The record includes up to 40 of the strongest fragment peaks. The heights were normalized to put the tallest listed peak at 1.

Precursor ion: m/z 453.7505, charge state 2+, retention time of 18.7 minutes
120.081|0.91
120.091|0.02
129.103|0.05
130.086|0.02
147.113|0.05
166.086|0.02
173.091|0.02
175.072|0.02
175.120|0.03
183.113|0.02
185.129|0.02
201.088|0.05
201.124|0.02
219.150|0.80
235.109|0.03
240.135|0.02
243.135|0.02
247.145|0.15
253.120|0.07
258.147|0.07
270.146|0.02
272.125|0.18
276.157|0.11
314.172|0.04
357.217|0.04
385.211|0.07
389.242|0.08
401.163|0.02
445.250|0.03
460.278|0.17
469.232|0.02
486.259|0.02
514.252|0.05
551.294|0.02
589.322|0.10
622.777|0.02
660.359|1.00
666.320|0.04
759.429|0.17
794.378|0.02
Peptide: FVAEALEK 99%
PTMs: none
Formula: C42H67N9O13
Mass error: +0.7 ppm
Bonds covered: 7 of 7
Protein's organism: Nitratidesulfovibrio vulgaris
Precursor neutral mass: 905.486 Da
Stretches of unproven order: none
What each peak is:
120.081|0.91 (imm. F)
120.091|0.02 (unknown)
129.103|0.05 (y_1-H2O)
130.086|0.02 (y_1-NH3)
147.113|0.05 (y_1)
166.086|0.02 (unknown)
173.091|0.02 (int AE-CO)
175.072|0.02 (unknown)
175.120|0.03 (unknown)
183.113|0.02 (unknown)
185.129|0.02 (int AL)
201.088|0.05 (int AE)
201.124|0.02 (unknown)
219.150|0.80 (a_2)
235.109|0.03 (unknown)
240.135|0.02 (unknown)
243.135|0.02 (int LE)
247.145|0.15 (b_2)
253.120|0.07 (unknown)
258.147|0.07 (y_2-H2O)
270.146|0.02 (unknown)
272.125|0.18 (int AEA)
276.157|0.11 (y_2)
314.172|0.04 (int EAL)
357.217|0.04 (unknown)
385.211|0.07 (int AEAL)
389.242|0.08 (y_3)
401.163|0.02 (unknown)
445.250|0.03 (unknown)
460.278|0.17 (y_4)
469.232|0.02 (unknown)
486.259|0.02 (unknown)
514.252|0.05 (unknown)
551.294|0.02 (unknown)
589.322|0.10 (y_5)
622.777|0.02 (unknown)
660.359|1.00 (y_6)
666.320|0.04 (unknown)
759.429|0.17 (y_7)
794.378|0.02 (unknown)

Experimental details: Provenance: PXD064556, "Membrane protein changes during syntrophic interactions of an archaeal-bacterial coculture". The study's record names Nitratidesulfovibrio vulgaris str. Hildenborough and Methanococcus maripaludis S2. Sample details: material: whole cells; medium: CCMA medium, anaerobic, 37 °C; time: stationary phase. Enzymatic digestion was performed using trypsin. Measured on Orbitrap Exploris 480 (HCD).